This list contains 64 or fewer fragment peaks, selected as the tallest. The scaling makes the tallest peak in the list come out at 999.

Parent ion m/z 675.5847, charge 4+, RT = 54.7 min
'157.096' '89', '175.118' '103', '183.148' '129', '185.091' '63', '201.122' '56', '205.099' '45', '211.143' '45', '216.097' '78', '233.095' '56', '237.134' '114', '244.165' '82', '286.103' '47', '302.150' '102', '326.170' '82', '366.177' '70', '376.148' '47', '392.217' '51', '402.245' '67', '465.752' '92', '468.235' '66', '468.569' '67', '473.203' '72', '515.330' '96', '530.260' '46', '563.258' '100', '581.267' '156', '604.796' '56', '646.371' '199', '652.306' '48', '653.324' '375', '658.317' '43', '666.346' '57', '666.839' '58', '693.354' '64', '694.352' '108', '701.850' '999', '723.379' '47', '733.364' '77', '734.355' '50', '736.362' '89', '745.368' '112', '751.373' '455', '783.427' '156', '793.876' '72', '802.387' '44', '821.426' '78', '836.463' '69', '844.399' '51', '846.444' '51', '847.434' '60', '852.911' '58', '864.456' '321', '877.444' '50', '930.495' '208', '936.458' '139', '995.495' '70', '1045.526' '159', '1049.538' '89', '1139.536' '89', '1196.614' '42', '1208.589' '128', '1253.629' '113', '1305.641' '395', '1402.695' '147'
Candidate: LHENTIGVMTNSPPYDFHMLNLR
Chance of being right: 99%
PTMs: none
Molecular formula: C119H183N33O35S2
Calculated monoisotopic mass: 2698.2996 Da
Error: +3.7 ppm
Cleavages seen: 14 of 22
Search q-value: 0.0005
Neutral mass: 2698.310 Da
Order not shown by the fragments: L1-V8, N21-L22
Assigned peaks: 157.096 -> int. GV | 175.118 -> y1 | 185.091 -> int. SP | 205.099 -> int. MT-CO | 216.097 -> int. NT | 233.095 -> int. MT | 376.148 -> int. PYD | 392.217 -> y6 2+ | 402.245 -> y3 | 465.752 -> y7 2+ | 468.235 -> y11 3+ | 468.569 -> y11 3+ 13C | 473.203 -> int. PPYD | 515.330 -> y4 | 604.796 -> y9 2+ | 646.371 -> y5 | 653.324 -> y10 2+ | 701.850 -> y11 2+ | 736.362 -> y12-H2O 2+ | 745.368 -> y12 2+ | 783.427 -> y6 | 793.876 -> y13-NH3 2+ | 802.387 -> y13 2+ | 836.463 -> a8 | 844.399 -> y14-NH3 2+ | 846.444 -> b8-H2O | 847.434 -> b8-NH3 | 852.911 -> y14 2+ | 864.456 -> b8 | 930.495 -> y7 | 995.495 -> b9 | 1045.526 -> y8 | 1208.589 -> y9 | 1305.641 -> y10 | 1402.695 -> y11

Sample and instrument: Protease used: trypsin. Spectrometer: Orbitrap Fusion Lumos.